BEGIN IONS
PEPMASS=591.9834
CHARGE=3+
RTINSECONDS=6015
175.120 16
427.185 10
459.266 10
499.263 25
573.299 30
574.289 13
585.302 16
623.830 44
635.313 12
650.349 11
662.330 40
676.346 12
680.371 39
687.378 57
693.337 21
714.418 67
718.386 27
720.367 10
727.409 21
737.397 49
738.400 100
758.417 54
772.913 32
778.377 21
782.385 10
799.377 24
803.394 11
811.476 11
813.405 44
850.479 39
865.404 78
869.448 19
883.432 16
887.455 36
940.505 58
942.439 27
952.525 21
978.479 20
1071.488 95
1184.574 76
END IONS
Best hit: QTNALTGSIFRPPESR (prob. 90%)
Chemical formula: C76H124N24O25
Theoretical neutral mass: 1772.9169 Da
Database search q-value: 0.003
Protein: SPX domain-containing protein (BN1205_105540, B6KW32)
Protein positions: 51-66
Measured neutral mass: 1772.928 Da
Residues whose order the peaks leave open: Q1-T2, N3-A4, G7-R11, P12-S15
Peak assignments:
y1	175.120
y10++	573.299
y5	585.302
y11++	623.830
y12++	680.371
y14++	772.913
b9-NH3	869.448
Probably co-isolated: MQTDILEEHEQLMR (3+), giving y5 676.346, y6 813.405, y8 1071.488, y9 1184.574

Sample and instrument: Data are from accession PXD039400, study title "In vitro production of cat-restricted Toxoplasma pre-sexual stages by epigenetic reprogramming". The study's record names Homo sapiens and Toxoplasma gondii RH. The sample: strain: RH AP2XII-1 mAID / AP2XI-2 mAID; material: infected human foreskin fibroblast cells; genotype: AP2XII-1 and AP2XI-2 conditional double knockdown (auxin-inducible degron); treatment: indole-3-acetic acid (AP2 depletion); time: 48 h; medium: DMEM with 10% fetal bovine serum. The peptides result from digestion with trypsin. Acquired on Q Exactive HF.